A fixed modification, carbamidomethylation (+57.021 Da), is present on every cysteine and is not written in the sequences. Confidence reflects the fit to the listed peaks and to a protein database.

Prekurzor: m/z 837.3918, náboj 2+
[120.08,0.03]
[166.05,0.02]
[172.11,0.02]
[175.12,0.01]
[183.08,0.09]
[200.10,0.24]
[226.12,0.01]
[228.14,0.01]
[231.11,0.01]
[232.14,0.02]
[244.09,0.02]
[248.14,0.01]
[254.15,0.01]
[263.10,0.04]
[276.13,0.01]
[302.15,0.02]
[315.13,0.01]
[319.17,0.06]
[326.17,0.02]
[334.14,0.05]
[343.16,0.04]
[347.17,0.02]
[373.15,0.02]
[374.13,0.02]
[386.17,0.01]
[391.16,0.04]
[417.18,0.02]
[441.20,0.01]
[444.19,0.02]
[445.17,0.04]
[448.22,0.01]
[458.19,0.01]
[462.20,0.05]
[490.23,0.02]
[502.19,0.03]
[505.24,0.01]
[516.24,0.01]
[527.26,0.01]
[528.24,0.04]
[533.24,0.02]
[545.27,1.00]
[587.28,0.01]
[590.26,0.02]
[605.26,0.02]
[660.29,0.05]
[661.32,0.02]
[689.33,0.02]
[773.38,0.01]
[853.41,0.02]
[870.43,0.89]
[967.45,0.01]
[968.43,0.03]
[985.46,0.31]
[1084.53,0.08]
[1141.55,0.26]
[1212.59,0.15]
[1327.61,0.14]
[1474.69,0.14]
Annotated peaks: y1 +R = 175.12, y2 +G = 232.14, y3 +S = 319.17, y4 +E = 448.22, y5 +P = 545.27, y6 +D = 660.29, y7 +L = 773.38, y8 +P = 870.43, y9 +D = 985.46, y10 +V = 1084.53, y11 +G = 1141.55, y12 +A = 1212.59, y13 +D = 1327.61, y14 +F = 1474.69, b2 +AQ = 200.10, b3 +F = 347.17, b4 +D = 462.20, b5 +A = 533.24, b6 +G = 590.26, b7 +V = 689.33, y3-NH3 = 302.15, y5-H2O = 527.26, y5-NH3 = 528.24, y8-NH3 = 853.41, y9-H2O = 967.45, y9-NH3 = 968.43, b2-NH3 = 183.08, b4-H2O = 444.19, b4-NH3 = 445.17, a2 = 172.11, a5 = 505.24, int(AGV) = 228.14, int(DAG) = 244.09, int(QF-CO) = 248.14, int(FD) = 263.10, int(QF) = 276.13, int(DPL) = 326.17, int(FDA) = 334.14, int(DAGV) = 343.16, int(QFD) = 391.16, int(DPLD) = 441.20, immonium F = 120.08
Best candidate: AQFDAGVDPLDPESGR
Assignment confidence: 0.99
Molecular formula: C71H108N20O27
Monoisotopic mass: 1672.7693 Da
Share of listed intensity explained: 94%
Cleavages seen: 14 of 15
From protein: DnaJ homolog subfamily C member 3 (LOC113493013, A0A7E5VE52)
Position in protein: 450-465
Observed mass: 1672.769 Da
Residues whose order the peaks leave open: A1-Q2

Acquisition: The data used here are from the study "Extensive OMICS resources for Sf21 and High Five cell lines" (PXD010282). Species listed for the study: Spodoptera frugiperda and Trichoplusia ni. Recorded for this sample: strain: High Five; material: cells; extract: tryptic peptides, high pH reversed-phase prefractionated; method: MaxQuant Andromeda peak list, HCD FTMS. The digesting enzyme was trypsin. Fragment m/z values are singly charged equivalents where a charge could be assigned, and as recorded otherwise.